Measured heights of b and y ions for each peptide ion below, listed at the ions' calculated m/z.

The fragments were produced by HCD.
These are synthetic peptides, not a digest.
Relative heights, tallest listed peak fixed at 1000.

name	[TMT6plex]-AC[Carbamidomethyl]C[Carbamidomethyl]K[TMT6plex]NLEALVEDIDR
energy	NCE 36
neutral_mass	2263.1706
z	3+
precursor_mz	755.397
#            m/e          rel_int      Annotation
===================================================
1            175.119      1000         y1
2            290.146      55           y2
3            301.207      178          b1
4            403.230      794          y3
5            461.238      55           b2
6            489.767      96           b4 2+
7            518.257      219          y4
8            546.788      343          b5 2+
9            603.330      233          b6 2+
10           621.269      41           b3
11           647.299      68           y5
12           667.852      726          b7 2+
13           703.370      712          b8 2+
14           759.912      562          b9 2+
15           809.446      274          b10 2+
16           822.462      55           y12 2+
17           859.452      164          y7
18           873.968      137          b11 2+
19           902.477      68           y13 2+
20           930.489      343          y8
21           931.481      712          b12 2+
22           982.493      123          y14 2+
23           1045.537     329          b14 2+
24           1059.532     192          y9
25           1172.616     96           y10
26           1286.659     68           y11
27           1334.696     55           b7
END

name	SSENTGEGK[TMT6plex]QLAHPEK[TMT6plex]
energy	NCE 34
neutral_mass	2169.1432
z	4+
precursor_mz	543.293
#            m/e          rel_int      Annotation
===================================================
1            175.071      160          b2
2            301.689      180          y3 2+
3            370.219      150          y4 2+
4            376.276      120          y1
5            405.737      40           y5 2+
6            462.279      30           y6 2+
7            489.301      320          y9 3+
8            505.318      40           y2
9            532.315      170          y10 3+
10           551.323      1000         y11 3+
11           585.005      550          y12 3+
12           602.371      570          y3
13           623.019      880          y13 3+
14           666.034      580          y14 3+
15           695.044      60           y15 3+
16           739.430      40           y4
END

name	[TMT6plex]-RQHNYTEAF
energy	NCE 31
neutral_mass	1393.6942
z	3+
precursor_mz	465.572
#            m/e          rel_int      Annotation
===================================================
1            166.086      370          y1
2            237.123      70           y2
3            326.198      20           b3 2+
4            383.220      100          b4 2+
5            464.751      130          b5 2+
6            515.275      220          b6 2+
7            579.796      1000         b7 2+
8            615.315      300          b8 2+
9            651.389      10           b3
END

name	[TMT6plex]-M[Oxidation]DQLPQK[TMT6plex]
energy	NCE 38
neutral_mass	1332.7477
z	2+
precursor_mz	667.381
#            m/e          rel_int      Annotation
===================================================
1            376.276      300          y1
2            377.206      50           b1
3            492.233      100          b2
4            504.334      90           y2
5            601.387      1000         y3
6            620.291      120          b3
7            714.471      110          y4
8            733.375      70           b4
9            842.530      130          y5
10           957.557      80           y6
END

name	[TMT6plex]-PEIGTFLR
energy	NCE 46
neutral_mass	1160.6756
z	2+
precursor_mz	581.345
#            m/e          rel_int      Annotation
===================================================
1            175.119      1000         y1
2            288.203      90           y2
3            418.237      80           y7 2+
4            435.271      60           y3
5            456.266      540          b2
6            536.319      30           y4
7            569.350      170          b3
8            593.341      100          y5
9            626.371      350          b4
10           706.425      210          y6
11           727.419      290          b5
12           835.467      50           y7
13           874.487      70           b6
END

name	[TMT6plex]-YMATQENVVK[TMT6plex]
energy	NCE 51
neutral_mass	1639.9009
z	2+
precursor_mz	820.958
#            m/e          rel_int      Annotation
===================================================
1            376.276      220          y1
2            393.234      1000         b1
3            475.344      90           y2
4            524.274      610          b2
5            574.413      20           y3
6            595.311      300          b3
7            696.359      120          b4
8            817.498      10           y5
9            824.417      60           b5
10           953.460      40           b6
11           1067.503     10           b7
END

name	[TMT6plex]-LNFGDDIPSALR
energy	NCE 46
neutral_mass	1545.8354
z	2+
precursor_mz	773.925
#            m/e          rel_int      Annotation
===================================================
1            175.119      1000         y1
2            288.203      110          y2
3            343.254      520          b1
4            359.240      90           y3
5            446.272      60           y4
6            457.297      520          b2
7            543.325      430          y5
8            604.366      120          b3
9            656.409      900          y6
10           661.387      70           b4
11           771.436      180          y7
12           776.414      250          b5
13           886.463      10           y8
14           891.441      900          b6
15           943.484      30           y9
16           1004.525     70           b7
17           1090.553     20           y10
18           1204.596     20           y11
END

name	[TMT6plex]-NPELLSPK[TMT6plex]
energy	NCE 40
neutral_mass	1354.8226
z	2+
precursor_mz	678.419
#            m/e          rel_int      Annotation
===================================================
1            344.213      970          b1
2            376.276      390          y1
3            441.266      60           b2
4            458.289      30           y6 2+
5            473.328      1000         y2
6            560.361      330          y3
7            570.308      390          b3
8            673.445      110          y4
9            683.393      280          b4
10           786.529      70           y5
11           796.477      120          b5
12           883.509      60           b6
13           1012.624     70           y7
END

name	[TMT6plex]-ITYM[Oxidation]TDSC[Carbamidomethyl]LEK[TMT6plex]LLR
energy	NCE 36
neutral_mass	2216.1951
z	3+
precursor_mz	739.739
#            m/e          rel_int      Annotation
===================================================
1            175.119      460          y1
2            288.203      50           y2
3            343.254      410          b1
4            379.776      190          y4 2+
5            401.287      50           y3
6            444.302      240          b2
7            500.839      40           y6 2+
8            580.855      80           y7 2+
9            607.365      200          b3
10           624.371      1000         y8 2+
11           681.884      240          y9 2+
12           732.408      90           y10 2+
13           754.401      60           b4
14           758.545      50           y4
15           855.448      150          b5
16           908.965      40           b11 2+
17           937.981      70           y13 2+
18           965.507      40           b12 2+
19           970.475      90           b6
20           1022.049     60           b13 2+
21           1160.702     30           y7
22           1217.538     10           b8
23           1247.734     70           y8
24           1362.761     40           y9
25           1463.809     40           y10
END

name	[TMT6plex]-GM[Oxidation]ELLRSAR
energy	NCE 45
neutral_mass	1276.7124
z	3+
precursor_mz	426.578
#            m/e          rel_int      Annotation
===================================================
1            175.119      1000         y1
2            245.148      43           y4 2+
3            246.156      172          y2
4            287.192      452          b1
5            301.690      86           y5 2+
6            333.188      667          y3
7            358.232      226          y6 2+
8            422.754      151          y7 2+
9            434.227      129          b2
10           473.273      194          b6 2+
11           489.289      21           y4
12           563.270      97           b3
13           602.373      21           y5
END

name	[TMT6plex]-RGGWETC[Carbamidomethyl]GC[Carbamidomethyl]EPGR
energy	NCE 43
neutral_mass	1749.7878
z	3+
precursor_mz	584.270
#            m/e          rel_int      Annotation
===================================================
1            165.100      20           y3 2+
2            175.119      440          y1
3            193.639      40           b1 2+
4            222.150      20           b2 2+
5            232.140      60           y2
6            250.661      60           b3 2+
7            309.637      10           y5 2+
8            329.193      1000         y3
9            343.700      70           b4 2+
10           386.271      40           b1
11           408.222      300          b5 2+
12           418.163      10           y7 2+
13           443.293      10           b2
14           458.236      100          y4
15           458.746      80           b6 2+
16           500.314      50           b3
17           538.761      100          b7 2+
18           567.272      110          b8 2+
19           618.266      100          y5
20           647.287      70           b9 2+
21           675.288      310          y6
22           686.394      50           b4
23           711.808      50           b10 2+
24           788.845      20           b12 2+
25           815.436      60           b5
26           835.319      160          y7
27           916.484      10           b6
28           936.366      90           y8
29           1065.409     20           y9
30           1133.536     10           b8
31           1365.531     10           y12
END